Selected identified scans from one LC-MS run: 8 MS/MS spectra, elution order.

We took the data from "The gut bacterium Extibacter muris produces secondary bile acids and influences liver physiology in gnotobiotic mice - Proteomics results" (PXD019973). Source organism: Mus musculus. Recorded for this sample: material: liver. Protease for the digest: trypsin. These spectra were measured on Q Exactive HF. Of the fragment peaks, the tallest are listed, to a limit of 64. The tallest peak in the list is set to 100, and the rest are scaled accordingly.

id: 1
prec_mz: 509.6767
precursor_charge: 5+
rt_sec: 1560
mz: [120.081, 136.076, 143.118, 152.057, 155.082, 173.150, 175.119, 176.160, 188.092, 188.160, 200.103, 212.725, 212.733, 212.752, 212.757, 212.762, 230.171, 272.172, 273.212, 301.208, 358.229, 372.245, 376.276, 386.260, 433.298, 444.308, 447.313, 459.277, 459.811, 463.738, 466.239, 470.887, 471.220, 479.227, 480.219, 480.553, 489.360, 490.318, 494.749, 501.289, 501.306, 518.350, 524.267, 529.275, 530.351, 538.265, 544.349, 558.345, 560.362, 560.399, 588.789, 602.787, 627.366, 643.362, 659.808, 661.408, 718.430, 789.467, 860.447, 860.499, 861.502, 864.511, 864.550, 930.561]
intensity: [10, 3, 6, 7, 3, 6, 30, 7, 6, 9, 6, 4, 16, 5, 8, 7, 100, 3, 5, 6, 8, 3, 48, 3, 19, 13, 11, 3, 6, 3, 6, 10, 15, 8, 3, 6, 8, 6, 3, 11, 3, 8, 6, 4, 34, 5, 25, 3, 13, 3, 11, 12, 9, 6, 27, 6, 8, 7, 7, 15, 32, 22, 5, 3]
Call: [TMT6plex]-TRGEEEGSENHAEK[TMT6plex]PGK[TMT6plex] selected as M+2 (confidence 99%)
Annotated peaks: 376.276 -> y1, 433.298 -> y2, 530.351 -> y3, 444.308 -> y4 2+, 466.239 -> b6 2+, 494.749 -> b7 2+, 538.265 -> b8 2+, 602.787 -> b9 2+, 659.808 -> b10 2+, 558.345 -> AEK[TMT6plex] internal, 230.171 -> intact tag

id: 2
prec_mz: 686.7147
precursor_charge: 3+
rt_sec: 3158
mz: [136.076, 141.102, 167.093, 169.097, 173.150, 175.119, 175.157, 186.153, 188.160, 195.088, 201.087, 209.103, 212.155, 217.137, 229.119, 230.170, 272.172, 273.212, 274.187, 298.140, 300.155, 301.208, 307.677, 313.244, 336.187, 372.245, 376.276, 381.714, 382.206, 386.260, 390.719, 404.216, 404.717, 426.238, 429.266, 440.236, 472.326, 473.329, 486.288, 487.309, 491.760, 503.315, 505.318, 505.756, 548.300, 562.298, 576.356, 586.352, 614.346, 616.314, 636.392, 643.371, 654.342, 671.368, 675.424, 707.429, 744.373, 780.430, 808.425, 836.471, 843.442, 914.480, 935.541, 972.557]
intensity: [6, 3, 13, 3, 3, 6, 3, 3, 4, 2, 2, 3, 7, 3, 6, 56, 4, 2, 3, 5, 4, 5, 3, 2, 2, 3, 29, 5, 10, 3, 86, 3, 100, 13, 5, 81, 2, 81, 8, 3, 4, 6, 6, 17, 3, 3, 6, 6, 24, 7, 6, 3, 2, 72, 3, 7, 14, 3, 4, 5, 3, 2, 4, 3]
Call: [TMT6plex]-AAGGQGHAMIVEAYPK[TMT6plex] (confidence 99%)
Annotated peaks: 376.276 -> y1, 473.329 -> y2, 636.392 -> y3, 707.429 -> y4, 836.471 -> y5, 935.541 -> y6, 301.208 -> b1, 372.245 -> b2, 429.266 -> b3, 486.288 -> b4, 614.346 -> b5, 671.368 -> b6, 808.425 -> b7, 404.717 -> b7 2+, 440.236 -> b8 2+, 505.756 -> b9 2+, 562.298 -> b10 2+, 654.342 -> b6-NH3, 273.212 -> a1, 586.352 -> a5, 643.371 -> a6, 780.430 -> a7, 167.093 -> GH-CO internal, 195.088 -> GH internal, 201.087 -> EA internal, 209.103 -> HA internal, 229.119 -> VE internal, 300.155 -> VEA internal, 136.076 -> imm. Y, 230.170 -> intact tag

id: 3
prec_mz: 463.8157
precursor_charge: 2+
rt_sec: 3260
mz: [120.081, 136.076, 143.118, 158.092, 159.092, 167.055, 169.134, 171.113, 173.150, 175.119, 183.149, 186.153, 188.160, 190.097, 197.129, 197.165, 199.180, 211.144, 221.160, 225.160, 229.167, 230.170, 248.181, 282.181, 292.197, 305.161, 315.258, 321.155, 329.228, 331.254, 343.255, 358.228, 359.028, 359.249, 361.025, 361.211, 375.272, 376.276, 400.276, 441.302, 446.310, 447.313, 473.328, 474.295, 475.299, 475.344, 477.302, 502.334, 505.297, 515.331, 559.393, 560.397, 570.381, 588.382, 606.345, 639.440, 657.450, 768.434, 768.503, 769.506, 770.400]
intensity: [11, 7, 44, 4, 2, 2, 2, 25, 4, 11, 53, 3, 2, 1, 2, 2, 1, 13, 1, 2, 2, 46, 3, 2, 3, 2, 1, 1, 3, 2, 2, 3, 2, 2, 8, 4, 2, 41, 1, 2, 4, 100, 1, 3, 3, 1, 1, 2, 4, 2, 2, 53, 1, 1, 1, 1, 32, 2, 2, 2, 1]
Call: GIVPLAK[TMT6plex] (confidence 95%)
Annotated peaks: 376.276 -> y1, 447.313 -> y2, 560.397 -> y3, 657.450 -> y4, 329.228 -> y4 2+, 171.113 -> b2, 359.249 -> y1-NH3, 639.440 -> y4-H2O, 143.118 -> a2, 169.134 -> VP-CO internal, 183.149 -> PL-CO internal, 197.129 -> VP internal, 211.144 -> PL internal, 282.181 -> PLA internal, 230.170 -> intact tag

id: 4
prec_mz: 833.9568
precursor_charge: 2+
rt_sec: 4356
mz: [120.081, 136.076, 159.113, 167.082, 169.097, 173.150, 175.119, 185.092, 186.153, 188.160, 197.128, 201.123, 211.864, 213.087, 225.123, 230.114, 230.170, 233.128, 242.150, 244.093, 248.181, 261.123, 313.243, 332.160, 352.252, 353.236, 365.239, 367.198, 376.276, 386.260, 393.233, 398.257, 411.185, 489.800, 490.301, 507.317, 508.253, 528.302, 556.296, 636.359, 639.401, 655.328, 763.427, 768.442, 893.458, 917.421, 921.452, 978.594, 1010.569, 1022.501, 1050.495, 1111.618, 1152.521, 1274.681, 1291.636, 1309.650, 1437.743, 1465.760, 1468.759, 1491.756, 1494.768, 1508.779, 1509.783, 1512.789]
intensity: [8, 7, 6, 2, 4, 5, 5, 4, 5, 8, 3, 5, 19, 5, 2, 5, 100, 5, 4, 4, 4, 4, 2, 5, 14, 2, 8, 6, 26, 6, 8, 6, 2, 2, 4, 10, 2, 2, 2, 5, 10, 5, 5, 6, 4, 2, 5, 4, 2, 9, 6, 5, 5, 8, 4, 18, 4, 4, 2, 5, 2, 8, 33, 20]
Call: [TMT6plex]-YYTLEEIQK[TMT6plex] with a sodium ion in place of a proton (+21.982 Da) (unlocalised) (confidence 90%)
Annotated peaks: 376.276 -> y1, 768.442 -> y4, 1010.569 -> y6, 1111.618 -> y7, 1274.681 -> y8, 393.233 -> b1, 556.296 -> b2, 1050.495 -> b6, 1291.636 -> b8, 365.239 -> a1, 528.302 -> a2, 1022.501 -> a6, 136.076 -> imm. Y, 230.170 -> intact tag

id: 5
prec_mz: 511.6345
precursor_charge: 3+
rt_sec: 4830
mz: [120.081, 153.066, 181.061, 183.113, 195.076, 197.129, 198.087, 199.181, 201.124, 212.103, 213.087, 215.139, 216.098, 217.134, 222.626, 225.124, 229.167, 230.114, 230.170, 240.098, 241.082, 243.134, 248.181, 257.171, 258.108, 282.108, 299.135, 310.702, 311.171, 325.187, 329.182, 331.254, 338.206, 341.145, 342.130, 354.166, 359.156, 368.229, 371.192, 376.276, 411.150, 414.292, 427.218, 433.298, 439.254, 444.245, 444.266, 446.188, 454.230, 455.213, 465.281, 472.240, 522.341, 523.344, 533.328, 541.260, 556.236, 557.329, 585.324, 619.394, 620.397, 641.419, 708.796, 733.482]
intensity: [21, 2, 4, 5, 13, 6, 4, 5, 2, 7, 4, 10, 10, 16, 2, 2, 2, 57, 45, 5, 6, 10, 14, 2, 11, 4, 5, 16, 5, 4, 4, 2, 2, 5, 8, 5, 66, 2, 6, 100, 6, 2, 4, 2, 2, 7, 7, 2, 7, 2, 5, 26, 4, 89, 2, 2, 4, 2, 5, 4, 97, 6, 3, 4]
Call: TQEILSQLPFK[TMT6plex] (confidence 99%)
Annotated peaks: 376.276 -> y1, 523.344 -> y2, 620.397 -> y3, 310.702 -> y3 2+, 733.482 -> y4, 230.114 -> b2, 359.156 -> b3, 472.240 -> b4, 585.324 -> b5, 212.103 -> b2-H2O, 213.087 -> b2-NH3, 341.145 -> b3-H2O, 342.130 -> b3-NH3, 454.230 -> b4-H2O, 455.213 -> b4-NH3, 444.245 -> a4, 557.329 -> a5, 183.113 -> LS-H2O internal, 198.087 -> SQ-H2O internal, 201.124 -> LS internal, 215.139 -> EI-CO internal, 216.098 -> SQ internal, 225.124 -> EI-H2O internal, 240.098 -> QE-H2O internal, 243.134 -> EI internal, 258.108 -> QE internal, 311.171 -> LSQ-H2O internal, 329.182 -> LSQ internal, 371.192 -> QEI internal, 120.081 -> imm. F, 230.170 -> intact tag

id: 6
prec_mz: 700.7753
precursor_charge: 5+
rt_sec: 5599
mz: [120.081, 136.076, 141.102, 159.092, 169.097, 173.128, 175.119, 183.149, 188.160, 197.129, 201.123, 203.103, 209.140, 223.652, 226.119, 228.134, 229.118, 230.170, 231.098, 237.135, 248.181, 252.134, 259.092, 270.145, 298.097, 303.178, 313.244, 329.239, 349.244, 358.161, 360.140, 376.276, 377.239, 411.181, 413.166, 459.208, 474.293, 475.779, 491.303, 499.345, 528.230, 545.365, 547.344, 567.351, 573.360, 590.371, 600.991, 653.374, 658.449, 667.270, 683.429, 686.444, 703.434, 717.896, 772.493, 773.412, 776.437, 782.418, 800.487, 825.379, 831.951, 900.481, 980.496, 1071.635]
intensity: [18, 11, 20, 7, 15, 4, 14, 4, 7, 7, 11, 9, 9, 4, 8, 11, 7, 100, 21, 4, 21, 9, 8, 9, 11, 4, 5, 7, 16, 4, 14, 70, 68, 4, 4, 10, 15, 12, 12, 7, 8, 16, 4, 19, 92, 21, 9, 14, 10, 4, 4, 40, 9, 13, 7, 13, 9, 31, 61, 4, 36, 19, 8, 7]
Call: [TMT6plex]-FPVLNPATEEVIC[Carbamidomethyl]HVEEGDK[TMT6plex]ADVDK[TMT6plex] selected as M+1 (confidence 99%)
Annotated peaks: 376.276 -> y1, 491.303 -> y2, 590.371 -> y3, 776.437 -> y5, 567.351 -> y6 2+, 653.374 -> y8 2+, 717.896 -> y9 2+, 782.418 -> y10 2+, 831.951 -> y11 2+, 900.481 -> y12 2+, 980.496 -> y13 2+, 377.239 -> b1, 474.293 -> b2, 573.360 -> b3, 686.444 -> b4, 800.487 -> b5, 773.412 -> y10-H2O 2+, 349.244 -> a1, 545.365 -> a3, 658.449 -> a4, 772.493 -> a5, 141.102 -> PA-CO internal, 169.097 -> PA internal, 197.129 -> PV internal, 201.123 -> EV-CO internal, 203.103 -> TE-CO internal, 209.140 -> HV-CO internal, 228.134 -> LN internal, 229.118 -> EV internal, 231.098 -> TE internal, 237.135 -> HV internal, 252.134 -> PAT-H2O internal, 259.092 -> EE internal, 270.145 -> PAT internal, 298.097 -> C[Carbamidomethyl]H internal, 358.161 -> EEV internal, 360.140 -> TEE internal, 411.181 -> IC[Carbamidomethyl]H internal, 459.208 -> TEEV internal, 528.230 -> PATEE internal, 120.081 -> imm. F, 230.170 -> intact tag

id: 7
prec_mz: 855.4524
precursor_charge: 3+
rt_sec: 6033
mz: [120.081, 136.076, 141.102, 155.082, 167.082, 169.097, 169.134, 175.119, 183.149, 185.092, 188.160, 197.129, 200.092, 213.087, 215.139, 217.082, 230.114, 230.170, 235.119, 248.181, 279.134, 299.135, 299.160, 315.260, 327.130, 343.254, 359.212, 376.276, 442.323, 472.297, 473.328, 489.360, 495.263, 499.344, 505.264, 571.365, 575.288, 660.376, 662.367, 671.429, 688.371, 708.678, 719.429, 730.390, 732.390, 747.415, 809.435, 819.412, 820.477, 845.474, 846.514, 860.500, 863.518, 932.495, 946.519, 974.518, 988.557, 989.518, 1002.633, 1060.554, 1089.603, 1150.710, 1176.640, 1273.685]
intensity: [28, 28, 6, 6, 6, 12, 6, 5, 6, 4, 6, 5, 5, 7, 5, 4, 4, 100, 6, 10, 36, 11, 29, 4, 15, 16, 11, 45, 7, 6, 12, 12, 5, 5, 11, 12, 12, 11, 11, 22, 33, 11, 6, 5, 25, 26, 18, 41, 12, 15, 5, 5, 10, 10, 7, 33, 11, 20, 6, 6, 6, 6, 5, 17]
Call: [TMT6plex]-EESLMLGAVNP[Oxidation]STGALPFQSLR selected as M+2 (confidence 98%)
Annotated peaks: 175.119 -> y1, 747.415 -> y6, 860.500 -> y7, 988.557 -> y9, 1089.603 -> y10, 1176.640 -> y11, 359.212 -> b1, 575.288 -> b3, 688.371 -> b4, 819.412 -> b5, 932.495 -> b6, 989.518 -> b7, 1060.554 -> b8, 730.390 -> y6-NH3, 660.376 -> a4, 230.114 -> TGA internal, 120.081 -> imm. F, 230.170 -> intact tag

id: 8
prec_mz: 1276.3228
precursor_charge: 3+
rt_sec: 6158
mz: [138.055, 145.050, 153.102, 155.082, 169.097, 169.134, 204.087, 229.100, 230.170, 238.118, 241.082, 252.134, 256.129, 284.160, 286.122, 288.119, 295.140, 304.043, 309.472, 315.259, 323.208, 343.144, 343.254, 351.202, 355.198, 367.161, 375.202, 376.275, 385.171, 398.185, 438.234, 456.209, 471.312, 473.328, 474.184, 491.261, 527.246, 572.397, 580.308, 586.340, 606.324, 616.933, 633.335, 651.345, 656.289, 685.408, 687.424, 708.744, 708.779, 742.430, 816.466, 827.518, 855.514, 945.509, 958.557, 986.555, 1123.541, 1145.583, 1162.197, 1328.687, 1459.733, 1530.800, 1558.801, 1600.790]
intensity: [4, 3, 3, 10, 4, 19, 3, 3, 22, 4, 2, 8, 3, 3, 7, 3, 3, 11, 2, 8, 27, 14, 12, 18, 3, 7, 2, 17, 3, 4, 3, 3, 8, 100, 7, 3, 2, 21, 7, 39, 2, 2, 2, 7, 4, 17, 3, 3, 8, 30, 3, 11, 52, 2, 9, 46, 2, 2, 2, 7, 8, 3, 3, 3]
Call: [TMT6plex]-IQDVGLMPMGGMVP[Oxidation]GPVSAAAPASEAAEEEDVPK[TMT6plex] selected as M+2 (confidence 85%); [TMT6plex]-IQDVGLMPMGGMVPGP[Oxidation]VSAAAPASEAAEEEDVPK[TMT6plex] selected as M+2 (confidence 5%)
The peaks do not settle the modification site.
Annotated peaks, taking the likeliest candidate: 376.275 -> y1, 473.328 -> y2, 572.397 -> y3, 687.424 -> y4, 816.466 -> y5, 945.509 -> y6, 1145.583 -> y8, 1600.790 -> y13, 343.254 -> b1, 471.312 -> b2, 586.340 -> b3, 685.408 -> b4, 742.430 -> b5, 855.514 -> b6, 986.555 -> b7, 1328.687 -> b11, 1459.733 -> b12, 1558.801 -> b13, 315.259 -> a1, 827.518 -> a6, 958.557 -> a7, 1530.800 -> a13, 155.082 -> GP internal, 169.097 -> AP internal, 229.100 -> MP internal, 238.118 -> PAS-H2O internal, 256.129 -> PAS internal, 284.160 -> PVS internal, 286.122 -> PMG internal, 288.119 -> ASE internal, 343.144 -> PMGG internal, 355.198 -> PVSA internal, 385.171 -> PASE internal, 456.209 -> PASEA internal, 474.184 -> PMGGM internal, 527.246 -> PASEAA internal, 230.170 -> intact tag